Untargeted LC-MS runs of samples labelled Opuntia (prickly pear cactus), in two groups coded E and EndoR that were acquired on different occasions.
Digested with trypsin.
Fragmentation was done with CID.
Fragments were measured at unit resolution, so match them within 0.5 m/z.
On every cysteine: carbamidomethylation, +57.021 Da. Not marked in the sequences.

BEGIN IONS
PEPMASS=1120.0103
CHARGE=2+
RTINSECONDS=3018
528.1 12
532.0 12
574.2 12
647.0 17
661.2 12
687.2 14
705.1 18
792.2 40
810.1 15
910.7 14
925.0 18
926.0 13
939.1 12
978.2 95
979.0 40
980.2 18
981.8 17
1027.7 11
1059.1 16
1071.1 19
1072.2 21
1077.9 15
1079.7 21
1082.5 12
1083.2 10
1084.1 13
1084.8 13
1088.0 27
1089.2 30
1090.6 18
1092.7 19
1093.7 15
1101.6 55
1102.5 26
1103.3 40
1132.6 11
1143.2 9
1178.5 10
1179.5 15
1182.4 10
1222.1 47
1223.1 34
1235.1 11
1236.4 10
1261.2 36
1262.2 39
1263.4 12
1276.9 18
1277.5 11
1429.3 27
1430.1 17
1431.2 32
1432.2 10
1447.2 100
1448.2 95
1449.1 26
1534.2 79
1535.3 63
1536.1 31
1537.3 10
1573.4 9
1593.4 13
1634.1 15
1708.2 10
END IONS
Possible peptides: {"LYISEVSPDQEPAYDGADNR": "very high"}
PTMs: none
Calculated monoisotopic mass: 2238.0077 Da
Precursor error: -0.7 ppm
Intensity explained: 46%
Cleavages seen: 9 of 19
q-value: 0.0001
Fragment annotation: 1447.2 y13; 1448.2 y13 M+1; 978.2 y9; 1534.2 y14; 1535.3 y14 M+1; 792.2 b7; 979.0 y9 M+1; 1261.2 b11; 1429.3 b13; 705.1 b6; 925.0 y17^2+; 647.0 y6; 1430.1 b13 M+1; 981.8 y18^2+; 810.1 y7; 687.2 b6-H2O; 532.0 y5; 1235.1 y11